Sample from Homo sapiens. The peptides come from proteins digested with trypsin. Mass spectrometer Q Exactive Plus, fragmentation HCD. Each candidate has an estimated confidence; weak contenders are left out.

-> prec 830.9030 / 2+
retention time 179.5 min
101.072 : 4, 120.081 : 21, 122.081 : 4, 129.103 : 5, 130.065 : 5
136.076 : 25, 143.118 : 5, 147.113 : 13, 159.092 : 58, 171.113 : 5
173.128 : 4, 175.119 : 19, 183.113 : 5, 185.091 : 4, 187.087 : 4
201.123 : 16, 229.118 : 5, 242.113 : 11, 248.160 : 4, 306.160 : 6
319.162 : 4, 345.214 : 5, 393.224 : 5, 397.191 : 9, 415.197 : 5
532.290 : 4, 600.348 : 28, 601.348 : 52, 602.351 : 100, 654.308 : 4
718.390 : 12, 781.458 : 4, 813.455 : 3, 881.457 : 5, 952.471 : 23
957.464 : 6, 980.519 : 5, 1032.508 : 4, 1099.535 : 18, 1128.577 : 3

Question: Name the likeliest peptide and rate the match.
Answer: EVWFFGLQYQDTK
How sure: 99%

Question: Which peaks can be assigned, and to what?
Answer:
y1: 147.113
y2: 248.160
y5: 654.308
y8: 952.471
y9: 1099.535
b2: 229.118
b3: 415.197
y1-H2O: 129.103
b3-H2O: 397.191
a2: 201.123
imm. Q: 101.072
imm. F: 120.081
imm. Y: 136.076
imm. W: 159.092